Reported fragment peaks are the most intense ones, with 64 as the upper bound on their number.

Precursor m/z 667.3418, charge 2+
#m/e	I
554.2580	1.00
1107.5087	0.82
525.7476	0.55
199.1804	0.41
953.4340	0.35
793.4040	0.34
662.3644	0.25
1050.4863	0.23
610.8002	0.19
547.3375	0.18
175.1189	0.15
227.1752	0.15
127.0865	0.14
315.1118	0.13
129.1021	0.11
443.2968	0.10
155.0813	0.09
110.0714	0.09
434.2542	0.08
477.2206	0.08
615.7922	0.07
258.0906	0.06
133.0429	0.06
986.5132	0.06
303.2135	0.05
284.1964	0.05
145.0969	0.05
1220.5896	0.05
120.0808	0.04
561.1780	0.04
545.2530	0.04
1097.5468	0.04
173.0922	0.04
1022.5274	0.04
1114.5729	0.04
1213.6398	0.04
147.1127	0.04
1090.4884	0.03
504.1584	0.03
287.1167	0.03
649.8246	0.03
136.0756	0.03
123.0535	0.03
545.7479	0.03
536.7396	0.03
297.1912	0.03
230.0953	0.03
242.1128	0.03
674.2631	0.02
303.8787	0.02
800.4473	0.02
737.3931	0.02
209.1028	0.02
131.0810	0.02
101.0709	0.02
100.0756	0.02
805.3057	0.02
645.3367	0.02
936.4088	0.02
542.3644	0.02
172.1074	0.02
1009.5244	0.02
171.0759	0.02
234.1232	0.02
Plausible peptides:
#1 LLGPC[Carbamidomethyl]MDIMKR (99%)
Mods: carbamidomethylation on C5
Calculated monoisotopic mass: 1332.6716 Da
Explained intensity: 81%
Backbone bonds with an ion: 10 of 10
Protein match: cAMP-dependent protein kinase type II-alpha regulatory subunit (PRKAR2A, P13861)
Residues: 370-380
Observed mass: 1332.669 Da
Stretches of unproven order: none
Assigned peaks: 175.1189 -> y1, 303.2135 -> y2, 434.2542 -> y3, 547.3375 -> y4, 662.3644 -> y5, 793.4040 -> y6, 953.4340 -> y7, 477.2206 -> y7++, 1050.4863 -> y8, 525.7476 -> y8++, 1107.5087 -> y9, 554.2580 -> y9++, 1220.5896 -> y10, 610.8002 -> y10++, 227.1752 -> b2, 284.1964 -> b3, 645.3367 -> y5-NH3, 936.4088 -> y7-NH3, 1090.4884 -> y9-NH3, 545.2530 -> y9-H2O++, 545.7479 -> y9-NH3++, 199.1804 -> a2, 127.0865 -> int(GP-CO), 155.0813 -> int(GP), 230.0953 -> int(PC[Carbamidomethyl]-CO), 258.0906 -> int(PC[Carbamidomethyl]), 315.1118 -> int(GPC[Carbamidomethyl]), 504.1584 -> int(PC[Carbamidomethyl]MD), 133.0429 -> immonium C(cam)
Further peaks fit a co-eluting peptide: ATSTAELLVQGEEEVPAKK/3 at m/z 667.36, with 147.1127 -> y1, 173.0922 -> b2, 443.2968 -> y4, 542.3644 -> y5, 800.4473 -> y7, 986.5132 -> y9, 1114.5729 -> y10, 1213.6398 -> y11

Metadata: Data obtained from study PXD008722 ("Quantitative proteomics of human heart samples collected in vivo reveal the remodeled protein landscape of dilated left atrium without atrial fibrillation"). organism=Homo sapiens. Recorded for this sample: material: right atrium biopsy; clinical group: mitral valve regurgitation; fraction: 6. The peptides result from digestion with trypsin. Instrument and fragmentation method: Q Exactive, HCD.